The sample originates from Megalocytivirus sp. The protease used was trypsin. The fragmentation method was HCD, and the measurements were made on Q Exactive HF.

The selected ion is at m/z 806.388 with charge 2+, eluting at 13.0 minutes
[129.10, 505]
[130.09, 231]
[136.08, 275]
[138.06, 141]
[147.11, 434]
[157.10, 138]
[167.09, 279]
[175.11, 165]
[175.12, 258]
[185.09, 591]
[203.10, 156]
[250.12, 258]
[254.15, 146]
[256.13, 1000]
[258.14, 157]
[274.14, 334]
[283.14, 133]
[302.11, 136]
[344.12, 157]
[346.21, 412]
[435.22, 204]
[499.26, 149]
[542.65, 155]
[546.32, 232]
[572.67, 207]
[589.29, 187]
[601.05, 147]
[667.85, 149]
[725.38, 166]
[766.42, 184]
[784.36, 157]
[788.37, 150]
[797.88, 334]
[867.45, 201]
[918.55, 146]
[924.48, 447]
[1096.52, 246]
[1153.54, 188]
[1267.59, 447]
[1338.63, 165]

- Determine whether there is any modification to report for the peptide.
  Yes, it bears deamidation on N9.

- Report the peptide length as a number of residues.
  18 residues in total.

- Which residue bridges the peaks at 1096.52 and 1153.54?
  Peak-to-peak difference 57.02; matches glycine (G), residue mass 57.02.

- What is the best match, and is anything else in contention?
  TTAAGGGGN[Deamidated]GTGYTVAQK
How sure: 95%
Other possibilities: none

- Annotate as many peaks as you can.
  256.13 -> b3-H2O, 185.09 -> b2-H2O, 129.10 -> y1-H2O, 1267.59 -> y14, 924.48 -> y9, 147.11 -> y1, 346.21 -> y3, 274.14 -> b3, 797.88 -> parent-NH3^2, 136.08 -> Imm-Y, 1096.52 -> y11, 546.32 -> y5, 130.09 -> y1-NH3, 435.22 -> int. YTVA, 867.45 -> y8, 1153.54 -> y12, 766.42 -> y7, 1338.63 -> y15, 175.11 -> a2, 258.14 -> y2-NH3, 203.10 -> b2

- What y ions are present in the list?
  y1, y3, y5, y7, y8, y9, y11, y12, y14 and y15.

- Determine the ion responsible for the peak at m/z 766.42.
  At m/z 766.42: y7, corresponding to the last 7 residues (GYTVAQK), charge 1+.